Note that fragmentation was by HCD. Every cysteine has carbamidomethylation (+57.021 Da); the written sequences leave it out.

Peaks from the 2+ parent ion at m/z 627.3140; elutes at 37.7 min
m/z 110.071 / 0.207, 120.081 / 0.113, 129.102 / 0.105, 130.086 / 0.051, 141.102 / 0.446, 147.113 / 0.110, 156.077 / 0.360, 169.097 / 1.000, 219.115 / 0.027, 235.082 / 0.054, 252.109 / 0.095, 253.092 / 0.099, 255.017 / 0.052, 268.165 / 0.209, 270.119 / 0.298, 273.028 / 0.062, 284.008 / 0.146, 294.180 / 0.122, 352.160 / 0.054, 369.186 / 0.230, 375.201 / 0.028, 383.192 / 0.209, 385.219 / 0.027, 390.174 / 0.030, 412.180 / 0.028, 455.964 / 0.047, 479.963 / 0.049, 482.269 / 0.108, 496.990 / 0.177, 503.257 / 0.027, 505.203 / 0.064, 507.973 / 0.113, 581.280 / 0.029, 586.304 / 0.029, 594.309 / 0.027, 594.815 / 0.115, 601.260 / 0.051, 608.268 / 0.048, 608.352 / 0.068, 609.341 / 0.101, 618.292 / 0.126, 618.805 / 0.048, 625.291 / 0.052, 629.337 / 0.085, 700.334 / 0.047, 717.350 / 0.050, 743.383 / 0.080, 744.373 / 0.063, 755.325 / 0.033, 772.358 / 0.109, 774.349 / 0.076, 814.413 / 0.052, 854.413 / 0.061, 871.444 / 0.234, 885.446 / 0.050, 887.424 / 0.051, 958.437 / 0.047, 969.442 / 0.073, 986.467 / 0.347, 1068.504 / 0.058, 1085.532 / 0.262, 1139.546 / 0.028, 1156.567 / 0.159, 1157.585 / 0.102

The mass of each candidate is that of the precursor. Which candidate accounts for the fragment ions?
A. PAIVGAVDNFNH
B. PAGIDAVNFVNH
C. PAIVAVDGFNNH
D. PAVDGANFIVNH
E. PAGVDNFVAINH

D
Matching the b and y ions to the spectrum gives 5 for A, 7 for B, 5 for C, 17 for D and 7 for E.

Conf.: probable
Fragment ions:
- 110.071: imm. H
- 120.081: imm. F
- 141.102: a2+
- 156.077: y1+
- 169.097: b2+
- 252.109: y2-H2O+
- 253.092: y2-NH3+
- 268.165: b3+
- 270.119: y2+
- 352.160: y3-NH3+
- 369.186: y3+
- 375.201: internal-NFI
- 383.192: b4+
- 390.174: internal-GANF
- 482.269: y4+
- 608.268: b7-NH3+
- 618.805: precursor-NH3++
- 625.291: b7+
- 629.337: y5+
- 743.383: y6+
- 755.325: b8-NH3+
- 772.358: b8+
- 814.413: y7+
- 854.413: y8-NH3+
- 871.444: y8+
- 885.446: b9+
- 969.442: y9-NH3+
- 986.467: y9+
- 1068.504: y10-NH3+
- 1085.532: y10+
- 1139.546: y11-NH3+
- 1156.567: y11+